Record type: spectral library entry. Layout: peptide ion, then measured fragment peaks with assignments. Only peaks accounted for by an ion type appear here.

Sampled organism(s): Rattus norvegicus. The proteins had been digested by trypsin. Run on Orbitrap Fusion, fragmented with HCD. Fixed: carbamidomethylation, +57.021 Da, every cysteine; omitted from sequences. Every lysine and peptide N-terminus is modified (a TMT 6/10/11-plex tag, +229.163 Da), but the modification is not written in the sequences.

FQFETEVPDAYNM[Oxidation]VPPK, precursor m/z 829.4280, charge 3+
120.081	13 (Imm-F)
136.075	21 (Imm-Y)
185.092	7 (int PD-CO)
207.113	4 (int AY-CO)
213.087	27 (int PD)
230.170	100 (whole tag)
231.097	4 (int ET)
235.108	4 (int AY)
237.168	5 (y(2) 2+)
262.085	10 (int NM[Oxidation])
278.114	4 (int YN)
284.124	27 (int PDA)
285.694	10 (y(3) 2+)
361.151	4 (int NM[Oxidation]V)
376.276	88 (y(1))
377.239	9 (b(1))
473.329	64 (y(2))
505.297	23 (b(2))
570.381	63 (y(3))
624.370	5 (a(3))
652.366	11 (b(3))
669.451	8 (y(4))
753.412	7 (a(4))
781.408	24 (b(4))
854.460	5 (a(5))
864.445	9 (b(5)-H2O)
882.456	16 (b(5))
983.504	12 (a(6))
993.487	10 (b(6)-H2O)
1011.498	64 (b(6))
1082.570	6 (a(7))
1110.566	24 (b(7))
Match probability: 0.99

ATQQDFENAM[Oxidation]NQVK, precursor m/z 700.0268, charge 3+
120.081	42 (Imm-F)
230.170	80 (whole tag)
244.092	8 (int QD)
262.086	4 (int M[Oxidation]N)
273.212	12 (a(1))
277.118	8 (int FE)
301.207	21 (b(1))
374.260	4 (a(2))
376.276	89 (y(1))
384.245	9 (b(2)-H2O)
402.255	26 (b(2))
475.344	49 (y(2))
502.318	8 (a(3))
530.313	38 (b(3))
586.376	13 (y(3)-NH3)
603.403	17 (y(3))
630.377	8 (a(4))
658.372	22 (b(4))
717.445	19 (y(4))
755.388	4 (b(5)-H2O)
756.372	12 (b(5)-NH3)
773.398	100 (b(5))
800.482	12 (y(5)-CH4SO)
892.472	7 (a(6))
920.467	16 (b(6))
1021.516	7 (a(7))
1049.509	19 (b(7))
1163.552	9 (b(8))
1234.588	6 (b(9))
Match probability: 0.99